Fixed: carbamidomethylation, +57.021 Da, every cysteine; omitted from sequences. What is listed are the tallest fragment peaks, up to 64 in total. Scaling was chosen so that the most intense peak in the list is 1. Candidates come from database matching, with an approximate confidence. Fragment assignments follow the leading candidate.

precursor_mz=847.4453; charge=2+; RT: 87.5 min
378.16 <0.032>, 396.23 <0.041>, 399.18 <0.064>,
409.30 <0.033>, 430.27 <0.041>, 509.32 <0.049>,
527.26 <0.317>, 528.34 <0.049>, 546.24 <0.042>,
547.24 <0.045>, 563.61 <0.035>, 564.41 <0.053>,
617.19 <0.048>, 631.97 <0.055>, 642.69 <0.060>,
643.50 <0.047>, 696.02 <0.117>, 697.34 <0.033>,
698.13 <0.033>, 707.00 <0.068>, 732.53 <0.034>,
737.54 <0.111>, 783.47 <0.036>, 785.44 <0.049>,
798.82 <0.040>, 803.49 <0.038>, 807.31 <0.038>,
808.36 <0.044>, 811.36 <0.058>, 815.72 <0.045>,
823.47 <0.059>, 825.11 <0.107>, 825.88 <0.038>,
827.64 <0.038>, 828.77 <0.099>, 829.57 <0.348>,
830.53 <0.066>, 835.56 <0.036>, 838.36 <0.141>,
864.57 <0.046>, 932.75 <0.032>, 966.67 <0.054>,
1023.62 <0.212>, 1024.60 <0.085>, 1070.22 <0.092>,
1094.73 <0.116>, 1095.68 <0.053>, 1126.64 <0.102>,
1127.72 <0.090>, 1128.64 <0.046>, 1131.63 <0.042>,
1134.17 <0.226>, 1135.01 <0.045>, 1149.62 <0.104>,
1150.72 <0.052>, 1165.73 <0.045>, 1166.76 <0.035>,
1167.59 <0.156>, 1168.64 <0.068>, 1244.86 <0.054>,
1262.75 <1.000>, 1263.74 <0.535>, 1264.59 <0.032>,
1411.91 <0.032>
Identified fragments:
y3	430.27
y4	527.26
y6	737.54
y7	808.36
y9	966.67
y10	1023.62
y11	1094.73
y12	1165.73
y13	1262.75
y13²⁺	631.97
y14²⁺	696.02
b9	785.44
b13	1167.59
y4-H2O	509.32
y13-H2O	1244.86
b13-H2O	1149.62
precursor-H2O²⁺	838.36
y4 13C	528.34
y10 13C	1024.60
y11 13C	1095.68
y12 13C	1166.76
b13 13C	1168.64
y13 13C	1263.74
What it could be:
* [Formyl]-SSTKPAAGGTAPLPPWK | favoured, 65%
* SS[Formyl]TKPAAGGTAPLPPWK | outside chance, 10%
* S[Formyl]STKPAAGGTAPLPPWK | outside chance, 5%
Protein match: Zyxin (ZYX, Q15942)
Organism: Homo sapiens

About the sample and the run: The analysed material came from Homo sapiens. Protein digestion was performed with trypsin. MS2 fragmentation method: CID. Low-resolution MS/MS; allow 0.5 m/z on fragment masses.